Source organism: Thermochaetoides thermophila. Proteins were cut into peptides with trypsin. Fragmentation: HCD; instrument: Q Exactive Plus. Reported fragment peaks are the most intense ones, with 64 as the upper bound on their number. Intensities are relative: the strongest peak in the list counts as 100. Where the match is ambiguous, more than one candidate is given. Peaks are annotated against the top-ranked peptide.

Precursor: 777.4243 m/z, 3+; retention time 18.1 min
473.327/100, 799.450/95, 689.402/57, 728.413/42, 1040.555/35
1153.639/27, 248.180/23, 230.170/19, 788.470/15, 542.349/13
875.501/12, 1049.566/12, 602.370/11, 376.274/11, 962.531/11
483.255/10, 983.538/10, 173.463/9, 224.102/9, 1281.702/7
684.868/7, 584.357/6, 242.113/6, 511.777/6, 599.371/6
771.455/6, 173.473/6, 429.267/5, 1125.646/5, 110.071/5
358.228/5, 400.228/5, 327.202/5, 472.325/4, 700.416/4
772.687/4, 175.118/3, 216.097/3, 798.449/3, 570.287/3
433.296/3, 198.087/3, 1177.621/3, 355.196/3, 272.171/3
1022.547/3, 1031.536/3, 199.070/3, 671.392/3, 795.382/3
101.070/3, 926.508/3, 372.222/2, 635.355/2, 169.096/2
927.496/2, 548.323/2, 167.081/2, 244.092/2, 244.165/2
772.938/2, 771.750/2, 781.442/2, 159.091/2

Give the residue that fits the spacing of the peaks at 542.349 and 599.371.
Gap of 57.022 observed, consistent with residue mass 57.021 for glycine (G).

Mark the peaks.
473.327 [y2]; 799.450 [b6]; 689.402 [y4]; 728.413 [b5]; 1040.555 [b9]; 1153.639 [b10]; 230.170 [cleaved tag]; 788.470 [y5]; 542.349 [b3]; 875.501 [y6]; 1049.566 [y8]; 602.370 [y3]; 376.274 [y1]; 962.531 [y7]; 483.255 [PSGLQ internal]; 983.538 [b8]; 224.102 [PSG-H2O internal]; 1281.702 [b11]; 584.357 [y3-H2O]; 242.113 [PSG internal]; 599.371 [b4]; 771.455 [a6]; 429.267 [b2]; 1125.646 [a10]; 358.228 [b1]; 700.416 [a5]; 216.097 [QS internal]; 570.287 [PSGLQS internal]; 198.087 [QS-H2O internal]; 1177.621 [y9]; 355.196 [PSGL internal]; 1022.547 [b9-H2O]; 671.392 [y4-H2O]; 101.070 [immonium Q]; 169.096 [AP internal]; 771.750 [parent-NH3+++]; 781.442 [b6-H2O]

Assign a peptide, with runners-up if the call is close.
(+229.16)-QALGEAPSGLQSSSVSEPK(+229.16) (high)

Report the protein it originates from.
Putative vacuolar-protein sorting-associated protein (CTHT_0026570, G0S6K8, Chaetomium thermophilum), residues 179 to 197.

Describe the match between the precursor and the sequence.
Error in ppm: -0.9 (calculated m/z 777.4250).

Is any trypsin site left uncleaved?
Count: 0.

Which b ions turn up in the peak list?
b1, b2, b3, b4, b5, b6, b8, b9, b10 and b11.